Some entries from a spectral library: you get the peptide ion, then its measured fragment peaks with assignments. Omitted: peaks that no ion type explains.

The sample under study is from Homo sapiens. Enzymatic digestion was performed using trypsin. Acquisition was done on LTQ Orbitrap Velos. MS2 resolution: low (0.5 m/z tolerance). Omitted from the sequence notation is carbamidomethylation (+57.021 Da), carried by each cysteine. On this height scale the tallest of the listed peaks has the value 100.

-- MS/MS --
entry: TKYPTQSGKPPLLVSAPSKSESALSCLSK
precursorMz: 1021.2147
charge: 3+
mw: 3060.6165
|m/z|intensidad %|asignación|
|-----|-----|-----|
|393.2|5.5|b3|
|697.7|9.3|y13 2+ or b13-H2O 2+|
|756.2|6.1|b14 2+|
|799.8|15.5|b15 2+|
|835.2|5.3|b16 2+|
|890.7|86.4|y26 3+|
|939.1|18.7|y18 2+|
|944.9|41.0|y27 3+|
|973.6|5.7|b9-H2O|
|976.4|12.7|y9-H2O|
|991.4|23.4|b9|
|1100.6|12.1|y21 2+|
|1172.1|14.6|y23 2+|
|1234.5|11.5|b24 2+|
|1286.9|7.0|y25 2+|
|1298.6|5.7|b12|
|1335.4|100.0|y26 2+|
|1415.0|15.2|b27 2+|
|1417.1|19.4|y27 2+|
|1551.7|7.0|y15|
ID confidence: 99%

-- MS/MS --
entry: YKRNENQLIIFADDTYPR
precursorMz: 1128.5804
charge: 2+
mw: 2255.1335
|m/z|intensidad %|asignación|
|-----|-----|-----|
|536.3|88.6|y4|
|537.4|15.8|y4 isotope|
|633.4|5.6|y5-H2O|
|651.2|70.4|y5|
|652.3|17.9|y5 isotope|
|691.1|14.8|b5|
|692.1|7.0|b5 isotope|
|766.2|5.0|y6|
|837.3|7.5|y7|
|860.8|5.7|b14 2+|
|974.2|8.5|y16-H2O 2+|
|983.0|29.0|y16 2+|
|1046.9|4.8|y17 2+|
|1097.4|18.7|y9|
|1119.8|27.8|precursor-H2O 2+|
|1159.5|7.1|b9|
|1272.7|9.2|b10|
|1419.7|8.6|b11|
|1548.8|4.3|y13-NH3|
|1565.7|17.2|y13|
|1566.7|8.8|y13 isotope|
|1605.8|99.2|b13|
|1606.8|71.6|b13 isotope|
|1702.6|5.3|b14-H2O|
|1703.7|29.3|b14-NH3|
|1704.8|12.8|b14-NH3 isotope|
|1720.8|100.0|b14|
|1721.8|78.2|b14 isotope|
|1985.1|5.1|b16|
ID confidence: 99%

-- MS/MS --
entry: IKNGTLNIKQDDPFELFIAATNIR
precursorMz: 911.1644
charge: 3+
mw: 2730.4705
|m/z|intensidad %|asignación|
|-----|-----|-----|
|503.1|25.5|y4|
|514.4|11.9|b5|
|574.2|29.8|y5|
|645.4|100.0|y6|
|670.8|34.5|b12 2+|
|758.4|77.8|y7|
|811.4|16.8|y14 2+|
|857.3|25.9|b15 2+|
|866.5|10.9|y15-H2O 2+|
|875.9|94.6|y15 2+|
|987.7|32.5|b17 2+|
|1109.4|83.9|y19 2+|
|1115.6|66.4|b20 2+|
|1246.1|60.7|y22 2+|
|1391.9|25.4|y12|
ID confidence: 99%

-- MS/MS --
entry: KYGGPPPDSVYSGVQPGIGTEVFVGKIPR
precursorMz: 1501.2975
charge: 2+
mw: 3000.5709
|m/z|intensidad %|asignación|
|-----|-----|-----|
|570.4|10.1|y5|
|812.4|10.0|b8|
|900.8|6.3|b18 2+|
|915.7|35.9|y8|
|1153.0|55.6|y22 2+|
|1202.6|11.6|y11|
|1248.5|8.8|b12|
|1250.1|5.6|y24 2+|
|1315.8|6.4|y12|
|1316.8|4.3|y12 isotope|
|1327.4|70.8|y26 2+|
|1355.6|59.9|y27 2+|
|1404.4|19.7|b14|
|1437.0|45.7|y28 2+|
|1469.8|100.0|y14|
|1580.8|28.4|y15-NH3|
|1668.8|25.3|b17-H2O|
|1753.9|12.1|y17|
|1841.0|8.8|y18|
ID confidence: 99%